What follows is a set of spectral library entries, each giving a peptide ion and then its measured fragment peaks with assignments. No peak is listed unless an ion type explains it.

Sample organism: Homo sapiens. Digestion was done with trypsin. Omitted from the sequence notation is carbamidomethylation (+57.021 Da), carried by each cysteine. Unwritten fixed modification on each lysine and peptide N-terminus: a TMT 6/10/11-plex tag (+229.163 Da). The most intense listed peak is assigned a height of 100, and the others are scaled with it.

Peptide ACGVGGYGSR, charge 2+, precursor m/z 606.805
112.09 14 R-NH3 immonium
136.08 53 Y immonium
158.09 28 y(1)-NH3
175.12 62 y(1)
230.17 100 cleaved tag
273.21 28 a(1)
301.21 23 b(1)
319.17 9 y(3)
461.23 9 b(2)
518.26 31 b(3)
596.28 8 y(6)
617.33 26 b(4)
674.35 12 b(5)
731.37 43 b(6)
752.37 12 y(8)
894.44 11 b(7)
912.41 13 y(9)
Confidence: near certain